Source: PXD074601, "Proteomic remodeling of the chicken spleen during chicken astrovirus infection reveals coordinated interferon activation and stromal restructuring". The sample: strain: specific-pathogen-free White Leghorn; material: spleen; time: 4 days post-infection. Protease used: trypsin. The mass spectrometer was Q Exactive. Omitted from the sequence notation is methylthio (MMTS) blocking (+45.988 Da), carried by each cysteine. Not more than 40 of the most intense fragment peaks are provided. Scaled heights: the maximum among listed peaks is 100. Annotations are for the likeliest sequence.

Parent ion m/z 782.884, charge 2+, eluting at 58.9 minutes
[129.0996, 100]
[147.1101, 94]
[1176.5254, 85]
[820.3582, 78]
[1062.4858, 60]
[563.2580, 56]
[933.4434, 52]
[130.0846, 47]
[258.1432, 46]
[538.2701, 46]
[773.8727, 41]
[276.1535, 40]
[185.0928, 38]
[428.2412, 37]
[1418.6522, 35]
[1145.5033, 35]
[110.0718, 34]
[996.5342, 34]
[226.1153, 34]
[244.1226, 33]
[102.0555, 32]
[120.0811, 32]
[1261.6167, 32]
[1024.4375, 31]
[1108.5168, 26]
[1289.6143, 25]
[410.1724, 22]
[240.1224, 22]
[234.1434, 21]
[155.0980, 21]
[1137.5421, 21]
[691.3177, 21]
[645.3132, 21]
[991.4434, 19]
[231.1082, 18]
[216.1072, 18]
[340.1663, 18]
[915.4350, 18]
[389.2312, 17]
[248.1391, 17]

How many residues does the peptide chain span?
Its length is 12 residues.

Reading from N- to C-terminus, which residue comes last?
It is lysine (K).

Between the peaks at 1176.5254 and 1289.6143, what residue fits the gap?
Observed 113.0889, residue mass 113.0841, matched to leucine or isoleucine (L/I).

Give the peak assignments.
147.1101: y1 +K | 276.1535: y2 +E | 563.2580: b4 | 691.3177: b5 +Q | 820.3582: b6 +E | 933.4434: b7 +I | 1062.4858: b8 +E | 1176.5254: b9 +N | 1289.6143: b10 +L | 645.3132: b10^2 | 1418.6522: b11 +E | 130.0846: y1-NH3 | 258.1432: y2-H2O | 915.4350: b7-H2O | 1261.6167: a10 | 773.8727: prec-H2O^2 | 102.0555: immonium E

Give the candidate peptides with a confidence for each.
RQYDQEIENLEK
Certainty: 0.99
Not ruled out: n/a

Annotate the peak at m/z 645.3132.
Identity of m/z 645.3132: b10^2 - the first 10 residues (RQYDQEIENL), charge 2+.

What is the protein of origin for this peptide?
non-specific serine/threonine protein kinase (SLK, E1BQV7), residues 894 to 905.